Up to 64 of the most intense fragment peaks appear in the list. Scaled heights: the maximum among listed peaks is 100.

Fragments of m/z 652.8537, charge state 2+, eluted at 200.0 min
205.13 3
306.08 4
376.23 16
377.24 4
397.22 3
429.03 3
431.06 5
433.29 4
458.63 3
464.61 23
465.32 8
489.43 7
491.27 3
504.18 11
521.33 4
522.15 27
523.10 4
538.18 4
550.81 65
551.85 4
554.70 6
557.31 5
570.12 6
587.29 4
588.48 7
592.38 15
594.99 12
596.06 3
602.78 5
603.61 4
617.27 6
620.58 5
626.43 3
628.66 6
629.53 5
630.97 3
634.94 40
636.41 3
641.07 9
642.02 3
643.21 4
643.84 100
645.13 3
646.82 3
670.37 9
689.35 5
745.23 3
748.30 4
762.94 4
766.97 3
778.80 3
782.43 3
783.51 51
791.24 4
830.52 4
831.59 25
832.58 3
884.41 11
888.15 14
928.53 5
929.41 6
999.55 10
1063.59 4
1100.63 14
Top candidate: (+229.16)-GGNVLITDTW 99%
Formula: C56[13C]4H94N13[15N]O18
Monoisotopic mass: 1303.6975 Da
Intensity explained: 46%
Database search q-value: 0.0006
From protein: Ornithine transcarbamylase, mitochondrial (Otc, P00481)
Location: 256-265
Observed mass: 1303.693 Da
Specificity: one end was not made by the enzyme
Peak annotations: 205.13 is y1; 306.08 is y2; 504.18 is y4-H2O; 522.15 is y4; 523.10 is y4 isotope; 557.31 is b4; 617.27 is y5-H2O; 634.94 is y5; 643.84 is precursor-H2O 2+; 670.37 is b5; 748.30 is y6; 783.51 is b6; 884.41 is b7; 999.55 is b8; 1100.63 is b9

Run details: Derived from Rattus norvegicus. The sample: strain: Han Wistar (RjHan:WI); time: 12 weeks on diet; diet: CDAA and CSAA animals mixed in one TMT plex. Digestion enzyme: trypsin. Instrument and fragmentation method: Orbitrap Fusion Lumos, CID. Fragment masses are of low resolution, good to about 0.5 m/z.